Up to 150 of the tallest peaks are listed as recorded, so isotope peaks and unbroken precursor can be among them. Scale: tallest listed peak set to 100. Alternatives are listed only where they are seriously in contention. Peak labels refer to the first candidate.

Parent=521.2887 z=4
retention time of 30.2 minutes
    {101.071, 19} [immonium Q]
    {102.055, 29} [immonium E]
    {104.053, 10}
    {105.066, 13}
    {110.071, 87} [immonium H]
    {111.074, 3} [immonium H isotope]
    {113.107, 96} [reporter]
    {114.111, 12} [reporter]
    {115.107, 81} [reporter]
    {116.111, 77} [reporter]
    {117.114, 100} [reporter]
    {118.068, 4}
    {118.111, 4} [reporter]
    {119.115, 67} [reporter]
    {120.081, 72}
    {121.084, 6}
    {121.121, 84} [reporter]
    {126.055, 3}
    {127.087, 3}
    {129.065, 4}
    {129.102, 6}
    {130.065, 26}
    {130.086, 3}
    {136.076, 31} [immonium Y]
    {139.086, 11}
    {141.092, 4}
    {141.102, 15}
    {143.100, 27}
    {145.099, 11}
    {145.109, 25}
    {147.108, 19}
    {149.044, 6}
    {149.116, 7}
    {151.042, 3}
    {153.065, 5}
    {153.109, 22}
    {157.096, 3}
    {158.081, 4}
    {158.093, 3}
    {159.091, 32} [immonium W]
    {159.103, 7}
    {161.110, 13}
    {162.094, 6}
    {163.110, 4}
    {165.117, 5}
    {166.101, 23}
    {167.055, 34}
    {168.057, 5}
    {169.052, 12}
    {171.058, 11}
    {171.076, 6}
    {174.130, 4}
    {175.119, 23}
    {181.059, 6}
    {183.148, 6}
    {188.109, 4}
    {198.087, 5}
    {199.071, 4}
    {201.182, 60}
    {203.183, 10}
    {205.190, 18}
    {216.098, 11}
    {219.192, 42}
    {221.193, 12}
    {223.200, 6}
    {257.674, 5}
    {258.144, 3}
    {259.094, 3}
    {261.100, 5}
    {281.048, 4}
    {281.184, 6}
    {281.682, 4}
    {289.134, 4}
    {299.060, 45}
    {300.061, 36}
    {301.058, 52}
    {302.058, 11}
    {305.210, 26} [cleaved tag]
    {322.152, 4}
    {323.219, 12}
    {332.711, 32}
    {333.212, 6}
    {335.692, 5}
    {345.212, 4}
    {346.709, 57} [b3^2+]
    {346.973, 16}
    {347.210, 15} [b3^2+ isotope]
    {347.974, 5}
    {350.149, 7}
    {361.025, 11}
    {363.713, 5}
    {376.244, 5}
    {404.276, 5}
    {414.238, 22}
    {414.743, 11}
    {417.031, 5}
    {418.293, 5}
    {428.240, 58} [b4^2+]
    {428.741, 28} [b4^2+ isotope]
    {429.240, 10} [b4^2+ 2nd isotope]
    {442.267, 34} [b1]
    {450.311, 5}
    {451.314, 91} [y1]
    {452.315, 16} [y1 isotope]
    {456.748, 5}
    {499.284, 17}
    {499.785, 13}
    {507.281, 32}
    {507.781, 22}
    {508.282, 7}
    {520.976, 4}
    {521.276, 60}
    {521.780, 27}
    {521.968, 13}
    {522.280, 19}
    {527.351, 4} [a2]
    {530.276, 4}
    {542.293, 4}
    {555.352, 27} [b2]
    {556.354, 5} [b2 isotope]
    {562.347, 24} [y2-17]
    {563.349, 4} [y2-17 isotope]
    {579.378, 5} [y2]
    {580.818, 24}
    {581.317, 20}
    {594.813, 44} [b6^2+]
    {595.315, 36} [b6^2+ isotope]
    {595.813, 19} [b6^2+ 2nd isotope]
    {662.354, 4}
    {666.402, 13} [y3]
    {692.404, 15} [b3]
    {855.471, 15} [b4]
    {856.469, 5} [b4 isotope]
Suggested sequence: [+304.2054]-HLHYWFVESQK[+304.2054]
Estimated probability: 99%
Runners-up: nothing close
Share of listed intensity explained: 50%; Bonds covered: 8 of 10; Order taken from the database: W5-F6, V7-E8

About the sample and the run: The digest was prepared with trypsin. These spectra were measured on Q Exactive.